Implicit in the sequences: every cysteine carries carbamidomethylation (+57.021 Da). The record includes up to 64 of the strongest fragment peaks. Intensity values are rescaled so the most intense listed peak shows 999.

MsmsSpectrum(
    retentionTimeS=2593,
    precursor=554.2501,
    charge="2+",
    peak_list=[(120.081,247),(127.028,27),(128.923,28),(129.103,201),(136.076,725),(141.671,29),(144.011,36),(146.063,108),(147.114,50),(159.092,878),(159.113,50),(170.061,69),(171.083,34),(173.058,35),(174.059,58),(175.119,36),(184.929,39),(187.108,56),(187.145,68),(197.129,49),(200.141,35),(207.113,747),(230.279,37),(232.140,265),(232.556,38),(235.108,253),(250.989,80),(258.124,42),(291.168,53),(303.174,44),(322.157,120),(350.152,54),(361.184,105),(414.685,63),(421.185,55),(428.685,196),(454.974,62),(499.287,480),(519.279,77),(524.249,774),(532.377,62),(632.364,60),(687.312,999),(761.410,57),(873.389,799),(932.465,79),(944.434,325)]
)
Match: YAWYYEGR
Estimated confidence: 99%
Other contenders: none in contention
Mods: none | Chemical formula: C54H66N12O14 | Monoisotopic mass: 1106.4821 Da | Mass error: +3.2 ppm | Explained intensity: 73% | Bond coverage: 7 of 7 | Order not fixed by the main ion series: none
Peak labels:
687.312,y5+
159.092,imm(W)
873.389,y6+
524.249,y4+
207.113,a2+
136.076,imm(Y)
944.434,y7+
232.140,y2+
235.108,b2+
428.685,y6-NH3++
322.157,int. WY-CO
361.184,y3+
421.185,b3+
350.152,int. WY
258.124,int. AW
175.119,y1+

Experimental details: Taxonomy: Homo sapiens. Precursor fragmentation: HCD.